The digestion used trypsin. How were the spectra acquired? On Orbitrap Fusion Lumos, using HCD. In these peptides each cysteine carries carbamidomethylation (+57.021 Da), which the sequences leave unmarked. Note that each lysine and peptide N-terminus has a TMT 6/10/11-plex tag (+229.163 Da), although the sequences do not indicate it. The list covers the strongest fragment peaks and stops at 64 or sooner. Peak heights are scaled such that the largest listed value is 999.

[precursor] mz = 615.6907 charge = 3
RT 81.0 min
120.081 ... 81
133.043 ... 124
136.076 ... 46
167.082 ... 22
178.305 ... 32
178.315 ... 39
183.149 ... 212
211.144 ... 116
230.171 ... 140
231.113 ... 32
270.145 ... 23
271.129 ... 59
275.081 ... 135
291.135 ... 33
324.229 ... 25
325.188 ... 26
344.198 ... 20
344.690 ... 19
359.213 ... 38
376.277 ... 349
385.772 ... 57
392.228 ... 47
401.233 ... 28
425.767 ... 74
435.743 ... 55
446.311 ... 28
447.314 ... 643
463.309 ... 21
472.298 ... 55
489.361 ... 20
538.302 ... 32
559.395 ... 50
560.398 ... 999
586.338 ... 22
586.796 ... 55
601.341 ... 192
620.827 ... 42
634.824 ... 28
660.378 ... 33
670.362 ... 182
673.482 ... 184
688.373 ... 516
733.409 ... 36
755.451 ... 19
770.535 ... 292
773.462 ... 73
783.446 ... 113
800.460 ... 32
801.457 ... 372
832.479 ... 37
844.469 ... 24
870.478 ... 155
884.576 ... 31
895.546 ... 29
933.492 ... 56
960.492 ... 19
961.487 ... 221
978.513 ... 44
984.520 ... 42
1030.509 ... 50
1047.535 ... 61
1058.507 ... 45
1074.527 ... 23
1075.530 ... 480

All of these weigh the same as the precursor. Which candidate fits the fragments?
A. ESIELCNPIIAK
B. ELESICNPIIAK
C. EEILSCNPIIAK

B, ELESICNPIIAK.

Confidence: very strong
Ion assignments:
y3: 560.398
y2: 447.314
b4: 688.373
b7: 1075.530
b5: 801.457
y1: 376.277
y5: 770.535
b6: 961.487
PI-CO internal: 183.149
b3: 601.341
y4: 673.482
b4-H2O: 670.362
tag ion: 230.171
CN internal: 275.081
immonium C(cam): 133.043
PI internal: 211.144
b5-H2O: 783.446
a5: 773.462
a7: 1047.535
y5^2: 385.772
a6: 933.492
b2: 472.298
b7-NH3: 1058.507
b1: 359.213
a4: 660.378
y6: 884.576
NPI internal: 325.188
PII internal: 324.229